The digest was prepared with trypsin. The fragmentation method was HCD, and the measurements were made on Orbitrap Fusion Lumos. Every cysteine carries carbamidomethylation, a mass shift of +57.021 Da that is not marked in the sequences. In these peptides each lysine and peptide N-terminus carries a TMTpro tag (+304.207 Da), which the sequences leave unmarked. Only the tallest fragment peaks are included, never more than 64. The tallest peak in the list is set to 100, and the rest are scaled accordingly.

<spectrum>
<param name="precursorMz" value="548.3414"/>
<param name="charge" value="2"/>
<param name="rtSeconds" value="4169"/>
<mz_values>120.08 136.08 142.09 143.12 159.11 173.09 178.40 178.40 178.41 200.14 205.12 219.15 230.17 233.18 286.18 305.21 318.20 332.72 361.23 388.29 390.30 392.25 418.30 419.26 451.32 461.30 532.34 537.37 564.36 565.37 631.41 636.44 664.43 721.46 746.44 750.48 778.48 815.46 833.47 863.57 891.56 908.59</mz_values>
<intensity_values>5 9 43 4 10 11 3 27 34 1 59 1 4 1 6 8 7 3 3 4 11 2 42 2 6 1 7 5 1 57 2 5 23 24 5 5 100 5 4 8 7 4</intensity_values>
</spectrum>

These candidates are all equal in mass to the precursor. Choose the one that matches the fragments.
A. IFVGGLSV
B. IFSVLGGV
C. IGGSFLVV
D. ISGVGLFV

Option: A; peptide: IFVGGLSV. Match counts for b and y ions: 8 for A, 2 for B, 2 for C and 1 for D.

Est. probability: 0.99
Ion assignments: 778.48: b5, 205.12: y2, 565.37: b2, 418.30: b1, 721.46: b4, 664.43: b3, 390.30: a1, 863.57: a6, 305.21: whole tag, 891.56: b6, 318.20: y3, 750.48: a5, 120.08: immonium F, 636.44: a3, 537.37: a2